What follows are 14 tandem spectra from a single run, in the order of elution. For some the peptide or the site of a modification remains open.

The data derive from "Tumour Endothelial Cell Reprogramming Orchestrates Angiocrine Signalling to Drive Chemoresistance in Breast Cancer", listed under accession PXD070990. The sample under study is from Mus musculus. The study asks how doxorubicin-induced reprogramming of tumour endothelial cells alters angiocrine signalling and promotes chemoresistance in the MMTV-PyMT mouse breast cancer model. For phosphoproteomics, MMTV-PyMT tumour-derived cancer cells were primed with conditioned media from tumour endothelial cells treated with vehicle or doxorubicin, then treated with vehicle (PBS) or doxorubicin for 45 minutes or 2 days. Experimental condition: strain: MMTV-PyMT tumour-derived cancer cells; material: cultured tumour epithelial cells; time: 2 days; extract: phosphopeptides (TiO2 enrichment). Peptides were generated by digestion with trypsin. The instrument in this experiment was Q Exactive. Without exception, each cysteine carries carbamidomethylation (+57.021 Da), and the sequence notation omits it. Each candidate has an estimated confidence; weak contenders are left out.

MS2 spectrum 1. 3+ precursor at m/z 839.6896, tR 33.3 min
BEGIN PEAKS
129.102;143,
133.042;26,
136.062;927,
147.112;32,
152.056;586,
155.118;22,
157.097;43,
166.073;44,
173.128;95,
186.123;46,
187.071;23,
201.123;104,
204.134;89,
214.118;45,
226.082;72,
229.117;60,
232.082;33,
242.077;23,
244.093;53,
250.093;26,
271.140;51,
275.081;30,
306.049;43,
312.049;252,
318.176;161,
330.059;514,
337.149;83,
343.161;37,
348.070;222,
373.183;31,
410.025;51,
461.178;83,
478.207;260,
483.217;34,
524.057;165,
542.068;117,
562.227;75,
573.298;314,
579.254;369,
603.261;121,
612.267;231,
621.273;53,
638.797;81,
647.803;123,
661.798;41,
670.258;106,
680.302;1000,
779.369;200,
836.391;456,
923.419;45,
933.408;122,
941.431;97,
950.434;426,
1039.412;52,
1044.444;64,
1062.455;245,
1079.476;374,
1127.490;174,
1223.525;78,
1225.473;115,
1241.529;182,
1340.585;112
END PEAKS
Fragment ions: 147.112 = y1, 204.134 = y2, 318.176 = y3, 478.207 = y4, 579.254 = y5, 680.302 = y6, 779.369 = y7, 836.391 = y8, 950.434 = y9, 1079.476 = y10, 201.123 = b2, 573.298 = b5, 1039.412 = b9, 1225.473 = b11, 670.258 = b13++, 129.102 = y1-H2O, 186.123 = y2-H2O, 461.178 = y4-NH3, 562.227 = y5-NH3, 933.408 = y9-NH3, 1062.455 = y10-NH3, 941.431 = b9-H3PO4, 1127.490 = b11-H3PO4, 1241.529 = b13-H3PO4, 621.273 = b13-H3PO4++, 173.128 = a2, 157.097 = int. GV, 187.071 = int. GE, 214.118 = int. GGV, 226.082 = int. EN-H2O, 229.117 = int. VE, 244.093 = int. EN, 271.140 = int. NGV, 275.081 = int. CN, 343.161 = int. VEN, 373.183 = int. SER, 133.042 = imm(C(cam))
Candidates, best first: {"LSSERPS[+79.9663]SDGEGGVENGVTTCNGK": "weak", "LSSERPSS[+79.9663]DGEGGVENGVTTCNGK": "very weak"}
Observed mass: 2516.047 Da

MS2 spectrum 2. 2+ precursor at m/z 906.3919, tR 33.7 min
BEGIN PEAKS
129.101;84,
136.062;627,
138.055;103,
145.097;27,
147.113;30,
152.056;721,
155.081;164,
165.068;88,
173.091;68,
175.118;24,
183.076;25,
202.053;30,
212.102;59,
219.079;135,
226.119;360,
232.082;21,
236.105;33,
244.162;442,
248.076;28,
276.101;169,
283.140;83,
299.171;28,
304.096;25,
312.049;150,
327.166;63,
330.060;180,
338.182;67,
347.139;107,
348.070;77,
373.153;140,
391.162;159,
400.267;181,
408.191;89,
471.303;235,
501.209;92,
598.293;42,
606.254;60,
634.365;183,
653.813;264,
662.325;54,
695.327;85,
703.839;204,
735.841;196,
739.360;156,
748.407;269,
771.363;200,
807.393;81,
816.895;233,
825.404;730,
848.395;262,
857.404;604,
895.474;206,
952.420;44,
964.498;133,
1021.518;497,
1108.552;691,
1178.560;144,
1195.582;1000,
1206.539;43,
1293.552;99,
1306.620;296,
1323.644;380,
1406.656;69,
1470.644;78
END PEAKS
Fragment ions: 147.113 = y1, 244.162 = y2, 400.267 = y3, 471.303 = y4, 634.365 = y5, 748.407 = y6, 895.474 = y7, 1206.539 = y10, 1293.552 = y11, 173.091 = b2, 391.162 = b4, 606.254 = b6, 129.101 = y1-H2O, 964.498 = y8-H3PO4, 1021.518 = y9-H3PO4, 1108.552 = y10-H3PO4, 1195.582 = y11-H3PO4, 598.293 = y11-H3PO4++, 1323.644 = y12-H3PO4, 662.325 = y12-H3PO4++, 735.841 = y13-H3PO4++, 771.363 = y14-H3PO4++, 155.081 = b2-H2O, 226.119 = b3-H2O, 327.166 = b4-CH4SO, 373.153 = b4-H2O, 501.209 = b5-H2O, 1470.644 = b14-H3PO4, 145.097 = a2, 857.404 = prec-H3PO4++, 219.079 = int. AM[+15.9949], 276.101 = int. M[+15.9949]Q, 347.139 = int. AM[+15.9949]Q
Candidates, best first: {"ATAM[+15.9949]QSSGS[+79.9663]FNYARPK": "very strong"}
Chemical formula: C73H115N22O28PS
Explained intensity: 59%
Observed mass: 1810.769 Da

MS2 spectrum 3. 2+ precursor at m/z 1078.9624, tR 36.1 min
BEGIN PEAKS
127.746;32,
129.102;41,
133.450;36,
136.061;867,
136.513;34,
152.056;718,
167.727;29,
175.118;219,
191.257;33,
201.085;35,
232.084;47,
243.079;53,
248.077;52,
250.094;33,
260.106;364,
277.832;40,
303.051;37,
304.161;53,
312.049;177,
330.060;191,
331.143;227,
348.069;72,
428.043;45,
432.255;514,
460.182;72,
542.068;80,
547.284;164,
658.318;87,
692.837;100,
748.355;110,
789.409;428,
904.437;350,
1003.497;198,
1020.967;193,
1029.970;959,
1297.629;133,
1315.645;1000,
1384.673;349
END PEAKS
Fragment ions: 175.118 = y1, 304.161 = y2, 432.255 = y3, 547.284 = y4, 789.409 = y6, 904.437 = y7, 1003.497 = y8, 1315.645 = y11, 260.106 = b2, 331.143 = b3, 460.182 = b4, 1297.629 = y11-H2O, 1384.673 = y12-H3PO4, 692.837 = y12-H3PO4++, 243.079 = b2-NH3, 1029.970 = prec-H3PO4++, 201.085 = int. AE
Candidates, best first: {"MQAESQS[+79.9663]PTNVDLEDKER": "very strong"}
Chemical formula: C83H138N25O38PS
Explained intensity: 64%
Observed mass: 2155.910 Da

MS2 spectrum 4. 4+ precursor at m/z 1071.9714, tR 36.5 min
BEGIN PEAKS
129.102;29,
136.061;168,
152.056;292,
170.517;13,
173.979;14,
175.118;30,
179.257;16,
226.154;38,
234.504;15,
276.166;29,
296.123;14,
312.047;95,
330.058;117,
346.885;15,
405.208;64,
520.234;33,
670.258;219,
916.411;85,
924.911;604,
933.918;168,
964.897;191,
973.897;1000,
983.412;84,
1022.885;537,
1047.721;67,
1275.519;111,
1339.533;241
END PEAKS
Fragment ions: 175.118 = y1, 276.166 = y2, 405.208 = y3, 520.234 = y4, 670.258 = y11++, 226.154 = b2, 1275.519 = y11-CH4SO
Candidates, best first: {"KPS[+79.9663]ELNGEASKSQEM[+15.9949]VHLVNKEPSETPDQCM[+15.9949]TADETR": "very weak", "KPSELNGEASKSQEM[+15.9949]VHLVNKEPSET[+79.9663]PDQCM[+15.9949]TADETR": "very weak", "KPSELNGEASKSQEM[+15.9949]VHLVNKEPS[+79.9663]ETPDQCM[+15.9949]TADETR": "very weak", "KPSELNGEASKS[+79.9663]QEM[+15.9949]VHLVNKEPSETPDQCM[+15.9949]TADETR": "very weak"}
Observed mass: 4283.856 Da

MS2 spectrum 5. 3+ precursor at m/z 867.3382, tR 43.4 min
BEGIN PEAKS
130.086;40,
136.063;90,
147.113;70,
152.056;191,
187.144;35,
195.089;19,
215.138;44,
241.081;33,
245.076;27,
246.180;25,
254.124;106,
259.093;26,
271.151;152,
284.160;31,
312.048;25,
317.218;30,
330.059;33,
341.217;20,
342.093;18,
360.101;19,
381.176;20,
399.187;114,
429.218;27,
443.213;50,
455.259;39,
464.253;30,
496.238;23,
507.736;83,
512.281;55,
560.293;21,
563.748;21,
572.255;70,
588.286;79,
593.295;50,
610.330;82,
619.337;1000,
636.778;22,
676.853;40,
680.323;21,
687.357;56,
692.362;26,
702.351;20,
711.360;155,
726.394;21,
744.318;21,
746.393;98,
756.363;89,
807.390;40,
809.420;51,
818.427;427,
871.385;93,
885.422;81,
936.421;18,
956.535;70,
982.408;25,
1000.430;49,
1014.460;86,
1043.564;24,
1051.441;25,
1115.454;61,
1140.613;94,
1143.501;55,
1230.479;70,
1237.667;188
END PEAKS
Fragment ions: 147.113 = y1, 246.180 = y2, 317.218 = y3, 464.253 = y4, 593.295 = y5, 756.363 = y6, 871.385 = y7, 1000.430 = y8, 1115.454 = y9, 1230.479 = y10, 271.151 = b2, 588.286 = b5, 687.357 = b6, 130.086 = y1-NH3, 692.362 = y6-CH4SO, 807.390 = y7-CH4SO, 982.408 = y8-H2O, 254.124 = b2-NH3, 885.422 = b8-H3PO4, 443.213 = b8-H3PO4++, 1014.460 = b9-H3PO4, 507.736 = b9-H3PO4++, 1143.501 = b10-H3PO4, 572.255 = b10-H3PO4++, 636.778 = b11-H3PO4++, 560.293 = a5, 342.093 = int. EDD-H2O, 360.101 = int. EDD
Candidates, best first: {"NRPGYVS[+79.9663]EEEEDDEDYEM[+15.9949]AVK": "very strong"}
Chemical formula: C104H155N26O48PS
Explained intensity: 33%
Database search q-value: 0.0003
Observed mass: 2598.993 Da

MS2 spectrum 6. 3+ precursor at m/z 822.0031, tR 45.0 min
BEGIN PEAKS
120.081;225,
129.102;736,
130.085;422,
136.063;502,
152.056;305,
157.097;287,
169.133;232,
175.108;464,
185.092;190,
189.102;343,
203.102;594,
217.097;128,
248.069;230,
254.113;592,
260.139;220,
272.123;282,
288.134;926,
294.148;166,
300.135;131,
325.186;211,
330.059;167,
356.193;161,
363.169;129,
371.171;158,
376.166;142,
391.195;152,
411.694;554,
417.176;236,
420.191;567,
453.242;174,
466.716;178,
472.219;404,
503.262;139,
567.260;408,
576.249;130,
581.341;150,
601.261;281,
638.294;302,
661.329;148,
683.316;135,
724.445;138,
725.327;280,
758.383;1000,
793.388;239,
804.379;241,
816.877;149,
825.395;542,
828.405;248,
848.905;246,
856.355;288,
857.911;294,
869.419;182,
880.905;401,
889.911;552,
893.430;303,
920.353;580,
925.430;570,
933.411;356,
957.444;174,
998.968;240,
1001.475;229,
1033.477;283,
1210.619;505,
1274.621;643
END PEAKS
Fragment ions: 294.148 = y2, 920.353 = y8, 203.102 = b2, 129.102 = y1-H2O, 130.085 = y1-NH3, 363.169 = y3-H3PO4, 420.191 = y4-H3PO4, 567.260 = y5-H3PO4, 638.294 = y6-H3PO4, 725.327 = y7-H3PO4, 411.694 = y8-H3PO4++, 1274.621 = y12-H3PO4, 825.395 = y15-H3PO4++, 889.911 = y16-H3PO4++, 925.430 = y17-H3PO4++, 998.968 = y18-H3PO4++, 185.092 = b2-H2O, 272.123 = b3-H3PO4, 856.355 = b15-NH3++, 175.108 = a2, 325.186 = int. PVQ, 356.193 = int. VQQ, 376.166 = int. SCK, 453.242 = int. PVQQ, 120.081 = imm(F)
Candidates, best first: {"TTS[+79.9663]FAESCKPVQQPSAFGS[+79.9663]M[+15.9949]K": "strong", "TT[+79.9663]SFAESCKPVQQPSAFGS[+79.9663]M[+15.9949]K": "very weak"}
Chemical formula: C98H156N26O40P2S2
Explained intensity: 46%
Observed mass: 2462.987 Da

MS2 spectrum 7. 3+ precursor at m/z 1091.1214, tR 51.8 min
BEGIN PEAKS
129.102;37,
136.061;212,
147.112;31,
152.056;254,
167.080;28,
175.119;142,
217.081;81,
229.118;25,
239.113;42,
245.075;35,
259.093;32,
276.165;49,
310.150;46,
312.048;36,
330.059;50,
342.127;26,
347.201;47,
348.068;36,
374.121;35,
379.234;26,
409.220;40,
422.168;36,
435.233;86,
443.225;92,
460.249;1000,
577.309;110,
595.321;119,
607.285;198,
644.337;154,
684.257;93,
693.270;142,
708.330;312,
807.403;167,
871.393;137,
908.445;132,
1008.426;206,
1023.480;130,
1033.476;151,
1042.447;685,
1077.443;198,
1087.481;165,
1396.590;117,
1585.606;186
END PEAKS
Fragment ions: 175.119 = y1, 276.165 = y2, 460.249 = y4, 607.285 = y5, 708.330 = y6, 871.393 = y7, 1087.481 = y9, 239.113 = b2, 310.150 = b3, 409.220 = b4, 595.321 = b6, 693.270 = b12++, 1585.606 = b14, 443.225 = y4-NH3, 644.337 = y6-CH4SO, 807.403 = y7-CH4SO, 908.445 = y8-CH4SO, 1396.590 = y12-CH4SO, 577.309 = b6-H2O, 684.257 = b12-H2O++, 217.081 = int. SE, 229.118 = int. ID, 245.075 = int. DE, 259.093 = int. EE, 374.121 = int. DEE
Candidates, best first: {"THAVSVSETDDY[+79.9663]AEIIDEEDTYTM[+15.9949]PSTR": "weak", "THAVSVS[+79.9663]ETDDYAEIIDEEDTYTM[+15.9949]PSTR": "very weak", "THAVSVSET[+79.9663]DDYAEIIDEEDTYTM[+15.9949]PSTR": "very weak"}
Observed mass: 3270.342 Da

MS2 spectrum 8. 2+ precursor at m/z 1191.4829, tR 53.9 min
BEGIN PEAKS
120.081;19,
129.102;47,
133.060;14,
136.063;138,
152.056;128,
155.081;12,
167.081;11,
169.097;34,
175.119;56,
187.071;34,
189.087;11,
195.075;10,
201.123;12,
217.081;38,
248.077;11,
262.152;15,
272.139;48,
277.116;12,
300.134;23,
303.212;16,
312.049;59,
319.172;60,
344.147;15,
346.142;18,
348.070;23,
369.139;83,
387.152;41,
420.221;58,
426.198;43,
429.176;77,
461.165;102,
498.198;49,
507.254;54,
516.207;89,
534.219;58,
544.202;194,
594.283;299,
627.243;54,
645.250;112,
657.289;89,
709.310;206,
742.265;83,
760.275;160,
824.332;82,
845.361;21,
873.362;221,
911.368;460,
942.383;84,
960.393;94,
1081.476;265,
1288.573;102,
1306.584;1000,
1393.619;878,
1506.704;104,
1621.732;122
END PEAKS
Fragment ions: 175.119 = y1, 262.152 = y2, 319.172 = y3, 420.221 = y4, 507.254 = y5, 594.283 = y6, 709.310 = y7, 824.332 = y8, 911.368 = y9, 1081.476 = y11, 1306.584 = y13, 1393.619 = y14, 1506.704 = y15, 1621.732 = y16, 217.081 = b2, 1288.573 = y13-H2O, 387.152 = b4-H3PO4, 534.219 = b5-H3PO4, 189.087 = a2, 201.123 = int. IS, 277.116 = int. FE, 120.081 = imm(F)
Candidates, best first: {"DTTS[+79.9663]FEDISPQGISDDSSTGSR": "moderate", "DTT[+79.9663]SFEDISPQGISDDSSTGSR": "very weak"}
Observed mass: 2380.951 Da

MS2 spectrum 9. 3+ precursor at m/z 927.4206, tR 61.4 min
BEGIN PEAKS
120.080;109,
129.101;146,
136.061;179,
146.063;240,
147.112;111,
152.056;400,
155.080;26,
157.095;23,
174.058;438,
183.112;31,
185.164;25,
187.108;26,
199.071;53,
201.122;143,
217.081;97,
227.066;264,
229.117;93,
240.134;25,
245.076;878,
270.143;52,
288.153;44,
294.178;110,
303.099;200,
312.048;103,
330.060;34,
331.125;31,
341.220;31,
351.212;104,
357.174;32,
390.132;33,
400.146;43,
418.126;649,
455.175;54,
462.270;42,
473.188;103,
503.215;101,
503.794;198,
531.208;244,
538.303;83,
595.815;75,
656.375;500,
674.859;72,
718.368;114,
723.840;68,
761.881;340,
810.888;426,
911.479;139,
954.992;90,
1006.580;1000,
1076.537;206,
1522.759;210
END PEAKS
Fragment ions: 147.112 = y1, 294.178 = y2, 183.112 = y3++, 462.270 = y4, 656.375 = y6, 1006.580 = y9, 503.794 = y9++, 723.840 = y13++, 174.058 = b1, 303.099 = b2, 418.126 = b3, 531.208 = b4, 129.101 = y1-H2O, 538.303 = y10-H3PO4++, 595.815 = y11-H3PO4++, 674.859 = y13-H3PO4++, 718.368 = y14-H3PO4++, 1522.759 = y15-H3PO4, 761.881 = y15-H3PO4++, 911.479 = y18-H3PO4++, 954.992 = y19-H3PO4++, 1076.537 = y21-H3PO4++, 146.063 = a1, 390.132 = a3, 503.215 = a4, 187.108 = int. VS, 201.122 = int. SL, 217.081 = int. ED-CO, 227.066 = int. ED-H2O, 229.117 = int. DI, 245.076 = int. ED, 270.143 = int. SSL-H2O, 288.153 = int. SSL, 331.125 = int. DQS, 351.212 = int. PPR, 357.174 = int. IDQ, 473.188 = int. EDID, 120.080 = imm(F)
Candidates, best first: {"[+42.0106]-MEDIDQSSLVSSSADS[+79.9663]PPRPPPAFK": "very strong"}
Chemical formula: C116H183N30O45PS
Explained intensity: 84%
Observed mass: 2779.240 Da

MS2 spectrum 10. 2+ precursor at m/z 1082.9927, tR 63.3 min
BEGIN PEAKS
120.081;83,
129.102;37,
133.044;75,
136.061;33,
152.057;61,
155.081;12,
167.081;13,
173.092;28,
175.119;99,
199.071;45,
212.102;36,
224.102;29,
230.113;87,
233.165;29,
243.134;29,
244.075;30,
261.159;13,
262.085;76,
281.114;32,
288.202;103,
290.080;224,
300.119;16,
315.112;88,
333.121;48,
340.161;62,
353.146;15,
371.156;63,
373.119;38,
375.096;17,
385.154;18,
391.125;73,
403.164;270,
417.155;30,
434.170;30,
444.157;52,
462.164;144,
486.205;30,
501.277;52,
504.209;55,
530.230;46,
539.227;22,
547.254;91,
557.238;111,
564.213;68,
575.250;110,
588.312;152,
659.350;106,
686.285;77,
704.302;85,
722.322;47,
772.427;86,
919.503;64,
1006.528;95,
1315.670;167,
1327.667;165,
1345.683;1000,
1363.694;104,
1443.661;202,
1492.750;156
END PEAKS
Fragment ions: 175.119 = y1, 288.202 = y2, 686.285 = y6, 1443.661 = y13, 173.092 = b2, 333.121 = b3, 462.164 = b4, 575.250 = b5, 722.322 = b6, 501.277 = y5-H3PO4, 588.312 = y6-H3PO4, 659.350 = y7-H3PO4, 772.427 = y8-H3PO4, 919.503 = y9-H3PO4, 1006.528 = y10-H3PO4, 1345.683 = y13-H3PO4, 1492.750 = y14-H3PO4, 155.081 = b2-H2O, 315.112 = b3-H2O, 444.157 = b4-H2O, 557.238 = b5-H2O, 704.302 = b6-H2O, 434.170 = a4, 547.254 = a5, 212.102 = int. PN, 233.165 = int. LF-CO, 243.134 = int. EL, 244.075 = int. TC-H2O, 261.159 = int. LF, 262.085 = int. TC, 290.080 = int. CE, 340.161 = int. PNQ, 373.119 = int. TCE-H2O, 385.154 = int. CEL-H2O, 391.125 = int. TCE, 403.164 = int. CEL, 504.209 = int. TCEL, 120.081 = imm(F), 133.044 = imm(C(cam))
Candidates, best first: {"ATCELFPNQSFLASGSS[+79.9663]IR": "weak", "ATCELFPNQSFLASGS[+79.9663]SIR": "very weak"}
Observed mass: 2163.971 Da

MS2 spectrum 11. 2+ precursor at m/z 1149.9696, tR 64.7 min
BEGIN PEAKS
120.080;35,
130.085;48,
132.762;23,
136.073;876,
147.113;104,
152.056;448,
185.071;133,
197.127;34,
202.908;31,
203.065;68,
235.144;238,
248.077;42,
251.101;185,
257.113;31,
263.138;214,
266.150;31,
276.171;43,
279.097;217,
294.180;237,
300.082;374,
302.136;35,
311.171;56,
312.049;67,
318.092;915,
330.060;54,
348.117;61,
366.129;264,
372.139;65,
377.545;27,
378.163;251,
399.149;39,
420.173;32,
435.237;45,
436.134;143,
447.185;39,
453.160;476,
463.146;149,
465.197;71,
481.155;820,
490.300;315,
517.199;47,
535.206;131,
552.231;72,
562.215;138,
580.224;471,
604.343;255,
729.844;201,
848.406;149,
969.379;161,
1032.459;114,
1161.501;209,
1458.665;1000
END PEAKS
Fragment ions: 147.113 = y1, 294.180 = y2, 490.300 = y4, 604.343 = y5, 848.406 = y7, 203.065 = b2, 318.092 = b3, 481.155 = b4, 580.224 = b5, 130.085 = y1-NH3, 276.171 = y2-H2O, 1032.459 = y9-H3PO4, 1161.501 = y10-H3PO4, 1458.665 = y13-H3PO4, 729.844 = y13-H3PO4++, 300.082 = b3-H2O, 463.146 = b4-H2O, 562.215 = b5-H2O, 453.160 = a4, 552.231 = a5, 197.127 = int. PV, 235.144 = int. YV-CO, 251.101 = int. DY-CO, 263.138 = int. YV, 279.097 = int. DY, 311.171 = int. NPV, 348.117 = int. SDY-H2O, 366.129 = int. SDY, 378.163 = int. DYV, 465.197 = int. SDYV, 120.080 = imm(F)
Candidates, best first: {"DSDYVYPSLES[+79.9663]DEDNPVFK": "strong", "DSDYVYPS[+79.9663]LESDEDNPVFK": "very weak"}
Chemical formula: C98H140N21O41P
Explained intensity: 76%
Observed mass: 2297.925 Da

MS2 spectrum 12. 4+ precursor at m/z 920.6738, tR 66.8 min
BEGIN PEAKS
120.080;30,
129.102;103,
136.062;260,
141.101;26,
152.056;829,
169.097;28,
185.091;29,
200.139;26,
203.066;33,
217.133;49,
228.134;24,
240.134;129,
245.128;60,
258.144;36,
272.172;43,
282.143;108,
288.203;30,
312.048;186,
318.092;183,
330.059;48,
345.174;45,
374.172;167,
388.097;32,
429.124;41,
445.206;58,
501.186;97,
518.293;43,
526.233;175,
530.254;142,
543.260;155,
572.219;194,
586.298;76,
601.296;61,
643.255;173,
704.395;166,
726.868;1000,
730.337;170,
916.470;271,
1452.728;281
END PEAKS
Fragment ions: 288.203 = y2, 518.293 = y4, 704.395 = y6, 916.470 = y8, 586.298 = y11++, 1452.728 = y14, 726.868 = y14++, 228.134 = b2, 543.260 = b5-H3PO4, 200.139 = a2, 240.134 = int. SGL-H2O, 258.144 = int. SGL, 282.143 = int. PPS, 374.172 = int. PFE, 445.206 = int. PFEA, 601.296 = int. PFEAGV, 120.080 = imm(F)
Candidates, best first: {"QVM[+15.9949]S[+79.9663]VVQDEESGLPFEAGVEPPSPASPDSVTELR": "weak", "QVM[+15.9949]SVVQDEES[+79.9663]GLPFEAGVEPPSPASPDSVTELR": "very weak"}
Observed mass: 3678.666 Da

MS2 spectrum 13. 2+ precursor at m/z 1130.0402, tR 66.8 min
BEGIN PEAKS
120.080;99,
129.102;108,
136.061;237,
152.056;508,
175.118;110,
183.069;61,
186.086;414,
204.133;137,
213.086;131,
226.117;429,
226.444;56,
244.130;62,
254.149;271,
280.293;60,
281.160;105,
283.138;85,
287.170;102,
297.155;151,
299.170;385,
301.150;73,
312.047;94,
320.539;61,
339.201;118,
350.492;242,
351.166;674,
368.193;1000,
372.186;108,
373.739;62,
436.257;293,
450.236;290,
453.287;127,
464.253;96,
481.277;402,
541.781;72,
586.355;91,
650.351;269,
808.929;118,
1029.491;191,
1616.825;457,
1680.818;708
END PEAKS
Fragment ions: 204.133 = y2, 351.166 = y3, 450.236 = y4, 650.351 = y6, 1029.491 = y9, 1680.818 = y15, 186.086 = b2, 299.170 = b3, 129.102 = y1-H2O, 287.170 = y3-CH4SO, 586.355 = y6-CH4SO, 1616.825 = y15-CH4SO, 281.160 = b3-H2O, 368.193 = b4-H3PO4, 481.277 = b5-H3PO4, 226.117 = int. PQ, 283.138 = int. QAT-H2O, 301.150 = int. QAT, 339.201 = int. LPQ
Candidates, best first: {"NAIS[+79.9663]LPQLNQATYDSLVM[+15.9949]GK": "strong"}
Chemical formula: C94H156N25O35PS
Explained intensity: 67%
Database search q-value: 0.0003
Observed mass: 2258.066 Da

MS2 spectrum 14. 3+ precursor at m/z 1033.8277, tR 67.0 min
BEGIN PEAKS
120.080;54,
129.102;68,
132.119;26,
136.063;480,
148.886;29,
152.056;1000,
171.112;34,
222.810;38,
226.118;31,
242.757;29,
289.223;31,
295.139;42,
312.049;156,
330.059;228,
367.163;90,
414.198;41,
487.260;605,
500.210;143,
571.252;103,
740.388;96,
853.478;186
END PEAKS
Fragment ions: 487.260 = y5, 171.112 = b2, 740.388 = b8, 853.478 = b9, 367.163 = int. PPGD, 120.080 = imm(F)
Candidates, best first: {"VALGDGVQLPPGDYSTTPGGTLFSTT[+79.9663]PGGTR": "very weak", "VALGDGVQLPPGDYSTTPGGTLFS[+79.9663]TTPGGTR": "very weak", "VALGDGVQLPPGDYSTT[+79.9663]PGGTLFSTTPGGTR": "very weak", "VALGDGVQLPPGDYSTTPGGTLFST[+79.9663]TPGGTR": "very weak"}
Observed mass: 3098.461 Da